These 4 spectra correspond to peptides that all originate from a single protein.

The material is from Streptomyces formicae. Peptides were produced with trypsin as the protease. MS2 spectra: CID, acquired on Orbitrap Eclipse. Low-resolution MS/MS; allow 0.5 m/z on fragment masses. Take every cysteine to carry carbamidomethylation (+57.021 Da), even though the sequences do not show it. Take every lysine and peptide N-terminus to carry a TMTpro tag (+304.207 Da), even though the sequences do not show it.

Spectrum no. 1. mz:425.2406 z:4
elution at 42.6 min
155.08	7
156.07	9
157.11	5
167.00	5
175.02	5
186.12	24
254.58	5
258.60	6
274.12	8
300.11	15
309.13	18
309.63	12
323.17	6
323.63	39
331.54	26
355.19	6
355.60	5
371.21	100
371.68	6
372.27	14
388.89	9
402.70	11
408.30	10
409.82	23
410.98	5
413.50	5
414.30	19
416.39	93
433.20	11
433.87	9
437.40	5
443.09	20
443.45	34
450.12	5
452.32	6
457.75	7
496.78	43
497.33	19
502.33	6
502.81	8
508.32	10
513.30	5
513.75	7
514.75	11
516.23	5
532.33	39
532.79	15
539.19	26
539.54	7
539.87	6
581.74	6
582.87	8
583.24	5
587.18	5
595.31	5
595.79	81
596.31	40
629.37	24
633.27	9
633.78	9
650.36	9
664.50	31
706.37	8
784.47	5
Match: QTTAHAYLHPVR
Estimated confidence: almost certain, 99%
Could also be: -
Matched peaks: 175.02 = y1; 274.12 = y2; 371.21 = y3; 186.12 = y3^2; 508.32 = y4; 784.47 = y6; 496.78 = y8^2; 532.33 = y9^2; 582.87 = y10^2; 633.27 = y11^2; 433.20 = b1; 706.37 = b4; 457.75 = b6^2; 539.19 = b7^2; 595.79 = b8^2; 664.50 = b9^2; 443.45 = b9^3; 516.23 = b2-H2O

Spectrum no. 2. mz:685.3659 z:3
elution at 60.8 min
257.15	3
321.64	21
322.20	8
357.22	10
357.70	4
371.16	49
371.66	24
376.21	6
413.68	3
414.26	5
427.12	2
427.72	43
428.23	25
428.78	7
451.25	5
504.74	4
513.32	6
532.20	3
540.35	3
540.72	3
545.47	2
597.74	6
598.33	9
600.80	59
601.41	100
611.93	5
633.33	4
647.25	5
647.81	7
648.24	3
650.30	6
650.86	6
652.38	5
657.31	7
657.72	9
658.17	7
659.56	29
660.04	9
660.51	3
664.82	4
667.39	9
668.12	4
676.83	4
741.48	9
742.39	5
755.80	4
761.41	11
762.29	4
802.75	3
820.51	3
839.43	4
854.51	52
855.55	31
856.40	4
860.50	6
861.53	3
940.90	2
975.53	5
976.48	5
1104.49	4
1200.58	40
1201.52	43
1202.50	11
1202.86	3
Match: AHEVLPGADVTDEAGLR
Estimated confidence: almost certain, 99%
Could also be: -
Matched peaks: 761.41 = y7; 860.50 = y8; 975.53 = y9; 1200.58 = y12; 600.80 = y12^2; 657.72 = y13^2; 376.21 = b1; 513.32 = b2; 257.15 = b2^2; 321.64 = b3^2; 741.48 = b4; 371.16 = b4^2; 854.51 = b5; 427.72 = b5^2; 540.35 = b8^2; 598.33 = b9^2; 742.39 = b4 iso1; 762.29 = y7 iso1; 861.53 = y8 iso1

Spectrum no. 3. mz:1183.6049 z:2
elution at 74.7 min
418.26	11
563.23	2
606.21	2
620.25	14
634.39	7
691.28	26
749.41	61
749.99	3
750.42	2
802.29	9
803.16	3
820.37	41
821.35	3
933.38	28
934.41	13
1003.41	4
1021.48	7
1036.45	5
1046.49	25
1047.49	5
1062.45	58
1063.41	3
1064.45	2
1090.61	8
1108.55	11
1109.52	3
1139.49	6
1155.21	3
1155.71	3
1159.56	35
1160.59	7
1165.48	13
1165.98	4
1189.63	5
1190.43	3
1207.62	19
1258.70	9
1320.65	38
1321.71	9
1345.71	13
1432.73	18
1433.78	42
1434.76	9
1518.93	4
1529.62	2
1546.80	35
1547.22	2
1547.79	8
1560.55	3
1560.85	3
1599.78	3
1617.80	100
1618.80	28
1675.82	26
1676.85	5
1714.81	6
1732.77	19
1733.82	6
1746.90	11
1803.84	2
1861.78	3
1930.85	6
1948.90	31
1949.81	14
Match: LSEDGQSSVLLIEAGGEDSR
Estimated confidence: almost certain, 99%
Could also be: -
Matched peaks: 563.23 = y5; 620.25 = y6; 691.28 = y7; 820.37 = y8; 933.38 = y9; 1046.49 = y10; 1159.56 = y11; 1258.70 = y12; 1345.71 = y13; 1432.73 = y14; 1560.85 = y15; 1617.80 = y16; 1732.77 = y17; 1861.78 = y18; 1948.90 = y19; 418.26 = b1; 634.39 = b3; 749.41 = b4; 1021.48 = b7; 1108.55 = b8; 1207.62 = b9; 1320.65 = b10; 1433.78 = b11; 1546.80 = b12; 1675.82 = b13; 1746.90 = b14; 1803.84 = b15; 802.29 = y8-H2O; 1599.78 = y16-H2O; 1714.81 = y17-H2O; 1930.85 = y19-H2O; 1003.41 = b7-H2O; 1090.61 = b8-H2O; 1189.63 = b9-H2O; 1518.93 = a12; 803.16 = y8-H2O iso1; 821.35 = y8 iso1; 1047.49 = y10 iso1; 1109.52 = b8 iso1; 1160.59 = y11 iso1; 1321.71 = b10 iso1; 1434.76 = b11 iso1; 1618.80 = y16 iso1; 1676.85 = b13 iso1; 1733.82 = y17 iso1; 1949.81 = y19 iso1

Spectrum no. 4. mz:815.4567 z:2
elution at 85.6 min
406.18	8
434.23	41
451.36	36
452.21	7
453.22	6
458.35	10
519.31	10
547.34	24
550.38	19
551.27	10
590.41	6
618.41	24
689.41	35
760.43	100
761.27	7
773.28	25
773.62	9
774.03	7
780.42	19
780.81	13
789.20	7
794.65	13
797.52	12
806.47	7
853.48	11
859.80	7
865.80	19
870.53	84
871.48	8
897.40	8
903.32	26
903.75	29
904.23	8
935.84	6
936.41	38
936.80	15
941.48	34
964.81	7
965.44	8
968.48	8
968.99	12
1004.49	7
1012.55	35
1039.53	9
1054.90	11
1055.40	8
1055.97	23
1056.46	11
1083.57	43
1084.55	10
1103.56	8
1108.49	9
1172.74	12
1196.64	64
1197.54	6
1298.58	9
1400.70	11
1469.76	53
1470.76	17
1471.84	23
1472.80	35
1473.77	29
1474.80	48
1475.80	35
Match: EIAAAPPFAPWR
Estimated confidence: almost certain, 99%
Could also be: -
Matched peaks: 458.35 = y3; 773.28 = y6; 870.53 = y7; 941.48 = y8; 1012.55 = y9; 1083.57 = y10; 1196.64 = y11; 434.23 = b1; 547.34 = b2; 618.41 = b3; 689.41 = b4; 760.43 = b5; 1172.74 = b9; 853.48 = y7-NH3; 406.18 = a1; 519.31 = a2; 590.41 = a3; 806.47 = parent-H2O^2; 761.27 = b5 iso1; 871.48 = y7 iso1; 1084.55 = y10 iso1; 1197.54 = y11 iso1

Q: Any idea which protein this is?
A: Choline dehydrogenase (KY5_7983c, A0A291QMQ5).

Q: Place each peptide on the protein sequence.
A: LSEDGQSSVLLIEAGGEDSR (23-42), QTTAHAYLHPVR (195-206), EIAAAPPFAPWR (405-416), AHEVLPGADVTDEAGLR (417-433).

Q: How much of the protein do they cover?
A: Residues covered: 61; residues in the protein: 508; coverage: 12%.